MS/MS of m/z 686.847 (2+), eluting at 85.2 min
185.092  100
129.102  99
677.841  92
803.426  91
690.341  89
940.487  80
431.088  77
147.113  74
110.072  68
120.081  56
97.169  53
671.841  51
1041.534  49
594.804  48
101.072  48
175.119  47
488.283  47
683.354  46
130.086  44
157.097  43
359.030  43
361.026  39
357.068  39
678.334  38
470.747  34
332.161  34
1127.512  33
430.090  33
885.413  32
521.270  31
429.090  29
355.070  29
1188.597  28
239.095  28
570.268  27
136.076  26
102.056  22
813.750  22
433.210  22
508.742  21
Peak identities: 185.092 is b2; 129.102 is y1-H2O; 677.841 is precursor-H2O²⁺; 803.426 is y7; 690.341 is y6; 940.487 is y8; 147.113 is y1; 110.072 is imm H; 120.081 is imm F; 1041.534 is y9; 594.804 is y10²⁺; 101.072 is imm Q; 488.283 is y4; 683.354 is b6; 130.086 is y1-NH3; 157.097 is a2; 678.334 is precursor-NH3²⁺; 470.747 is y8²⁺; 332.161 is b3; 1127.512 is b10; 885.413 is b8; 521.270 is y9²⁺; 1188.597 is y10; 570.268 is b5; 433.210 is b4
Possible sequences:
1. (+26.02)-SAFTHLSDNQVK [80%]

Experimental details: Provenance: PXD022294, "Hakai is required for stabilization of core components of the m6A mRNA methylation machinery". Species of origin: Drosophila melanogaster. Conditions of this sample: strain: S2R+; material: cells; genotype: control knockdown (lacZ dsRNA). Proteins were proteolysed with trypsin. MS2 spectra: HCD, acquired on Q Exactive Plus.